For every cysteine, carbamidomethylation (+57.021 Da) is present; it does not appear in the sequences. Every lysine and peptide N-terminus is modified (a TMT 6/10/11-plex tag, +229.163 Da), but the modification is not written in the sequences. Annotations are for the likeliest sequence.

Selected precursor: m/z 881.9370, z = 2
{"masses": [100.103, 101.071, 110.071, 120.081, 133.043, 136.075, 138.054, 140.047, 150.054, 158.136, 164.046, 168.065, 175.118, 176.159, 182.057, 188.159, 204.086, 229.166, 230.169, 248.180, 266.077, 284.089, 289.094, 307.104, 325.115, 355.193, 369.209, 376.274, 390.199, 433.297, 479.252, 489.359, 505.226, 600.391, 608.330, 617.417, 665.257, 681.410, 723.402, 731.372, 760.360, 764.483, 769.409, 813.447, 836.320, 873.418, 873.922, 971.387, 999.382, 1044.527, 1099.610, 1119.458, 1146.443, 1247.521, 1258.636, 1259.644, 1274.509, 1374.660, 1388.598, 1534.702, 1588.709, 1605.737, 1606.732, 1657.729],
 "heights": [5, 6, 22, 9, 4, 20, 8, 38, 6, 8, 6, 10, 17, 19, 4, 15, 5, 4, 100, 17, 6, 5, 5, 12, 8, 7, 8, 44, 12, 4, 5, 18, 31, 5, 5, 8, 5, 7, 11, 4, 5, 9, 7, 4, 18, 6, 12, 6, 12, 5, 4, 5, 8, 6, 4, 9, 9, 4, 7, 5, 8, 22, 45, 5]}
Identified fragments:
mz,ion
376.274,y_1 +K
489.359,y_2 +L
617.417,y_3 +Q
764.483,y_4 +F
1258.636,y_8
390.199,b_1 +C
505.226,b_2 +D
665.257,b_3 +C
836.320,b_5 +GN
999.382,b_6 +Y
1146.443,b_7 +F
1274.509,b_8 +Q
600.391,y_3-NH3
971.387,a_6
873.418,p-NH3^2
101.071,Q immonium
120.081,F immonium
133.043,C(cam) immonium
136.075,Y immonium
230.169,intact tag
Putative IDs:
* CDCGNYFQLK | 0.99
Mods: only the fixed ones
Calculated monoisotopic mass: 1761.8584 Da
Mass error: +0.6 ppm
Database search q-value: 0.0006
Protein match: Cytochrome c oxidase subunit 5B, mitochondrial (NEMVEDRAFT_v1g116927, A7SG22)
Protein positions: 73-82
Species: Nematostella vectensis
Neutral mass: 1761.859 Da

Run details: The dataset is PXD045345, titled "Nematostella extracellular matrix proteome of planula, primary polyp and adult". Source organism: Nematostella vectensis. Sample details: material: decellularized mesoglea (extracellular matrix). Protease for the digest: trypsin. Instrument for these spectra: Q Exactive.